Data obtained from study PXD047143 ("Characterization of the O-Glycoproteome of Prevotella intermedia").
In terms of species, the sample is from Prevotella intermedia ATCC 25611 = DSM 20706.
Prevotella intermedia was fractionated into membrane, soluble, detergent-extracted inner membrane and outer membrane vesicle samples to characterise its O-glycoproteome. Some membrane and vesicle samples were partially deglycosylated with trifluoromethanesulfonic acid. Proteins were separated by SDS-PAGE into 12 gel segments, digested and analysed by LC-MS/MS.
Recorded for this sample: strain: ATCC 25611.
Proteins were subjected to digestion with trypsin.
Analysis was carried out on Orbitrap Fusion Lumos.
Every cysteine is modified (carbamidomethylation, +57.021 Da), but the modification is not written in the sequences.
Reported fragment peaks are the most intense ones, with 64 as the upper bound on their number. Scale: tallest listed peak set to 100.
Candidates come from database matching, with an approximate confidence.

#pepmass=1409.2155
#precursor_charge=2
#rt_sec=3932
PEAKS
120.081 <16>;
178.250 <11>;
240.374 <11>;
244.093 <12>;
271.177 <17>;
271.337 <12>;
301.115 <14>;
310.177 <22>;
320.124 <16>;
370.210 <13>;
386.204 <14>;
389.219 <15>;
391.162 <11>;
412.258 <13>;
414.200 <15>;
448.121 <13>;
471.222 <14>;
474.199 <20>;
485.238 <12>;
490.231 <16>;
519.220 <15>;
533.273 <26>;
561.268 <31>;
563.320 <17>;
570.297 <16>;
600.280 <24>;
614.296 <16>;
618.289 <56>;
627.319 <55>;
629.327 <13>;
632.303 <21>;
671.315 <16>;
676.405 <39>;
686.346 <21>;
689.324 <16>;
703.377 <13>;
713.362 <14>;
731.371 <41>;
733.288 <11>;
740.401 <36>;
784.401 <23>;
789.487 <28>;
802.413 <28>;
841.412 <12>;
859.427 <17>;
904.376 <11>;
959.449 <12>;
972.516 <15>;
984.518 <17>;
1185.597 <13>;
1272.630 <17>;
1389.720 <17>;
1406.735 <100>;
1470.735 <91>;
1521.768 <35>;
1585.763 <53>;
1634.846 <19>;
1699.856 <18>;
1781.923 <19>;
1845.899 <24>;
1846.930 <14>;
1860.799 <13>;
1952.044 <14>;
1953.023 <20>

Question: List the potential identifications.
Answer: AVFDGAGIAGLFIDPTSSNMILGM(+15.99)IYK, near certain

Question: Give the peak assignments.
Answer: 310.18 y2, 570.30 y4, 627.32 y5, 740.40 y6, 984.52 y8, 1185.60 y10, 1272.63 y11, 1470.74 y13, 1585.76 y14, 1845.90 y16, 490.23 b5, 561.27 b6, 618.29 b7, 731.37 b8, 802.41 b9, 859.43 b10, 972.52 b11, 563.32 y5-64, 676.41 y6-64, 789.49 y7-64, 1406.74 y13-64, 1521.77 y14-64, 1634.85 y15-64, 1781.92 y16-64, 600.28 b7-18, 713.36 b8-18, 784.40 b9-18, 841.41 b10-18, 533.27 a6, 703.38 a8, 244.09 internal DGA, 301.12 internal DGAG, 320.12 internal FDG, 389.22 internal AGLF, 391.16 internal FDGA, 120.08 immonium F